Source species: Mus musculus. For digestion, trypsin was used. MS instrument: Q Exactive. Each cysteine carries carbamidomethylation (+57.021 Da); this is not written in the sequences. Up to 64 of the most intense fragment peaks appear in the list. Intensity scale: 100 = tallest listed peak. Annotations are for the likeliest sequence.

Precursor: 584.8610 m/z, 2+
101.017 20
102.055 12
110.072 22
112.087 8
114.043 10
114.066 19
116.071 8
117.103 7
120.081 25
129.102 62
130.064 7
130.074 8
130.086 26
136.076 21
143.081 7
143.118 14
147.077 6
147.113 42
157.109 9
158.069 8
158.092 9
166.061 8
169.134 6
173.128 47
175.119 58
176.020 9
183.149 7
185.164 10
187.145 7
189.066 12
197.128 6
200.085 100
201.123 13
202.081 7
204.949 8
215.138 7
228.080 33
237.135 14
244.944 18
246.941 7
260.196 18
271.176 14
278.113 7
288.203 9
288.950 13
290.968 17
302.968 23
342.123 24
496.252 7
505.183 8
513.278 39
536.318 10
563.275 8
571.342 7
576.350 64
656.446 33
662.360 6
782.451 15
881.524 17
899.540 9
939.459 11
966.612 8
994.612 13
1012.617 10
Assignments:
* 175.12 = y1
* 288.20 = y2
* 656.45 = y6
* 899.54 = y8
* 1012.62 = y9
* 513.28 = b4
* 782.45 = b7
* 881.52 = b8
* 994.61 = b9
* 157.11 = y1-H2O
* 158.09 = y1-NH3
* 271.18 = y2-NH3
* 496.25 = b4-NH3
* 966.61 = a9
* 576.35 = precursor-NH3²⁺
* 112.09 = imm(R-NH3)
Matches: {"RIQDIVGVLR": 0.99}
Molecular formula: C51H93N17O14
Error: -1.1 ppm
Matched intensity: 29%
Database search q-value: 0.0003
Source protein: 28S rRNA (cytosine-C(5))-methyltransferase (Nop2, Q922K7)
Position in protein: 227-236
Order not shown by the fragments: Q3-D4, I5-G7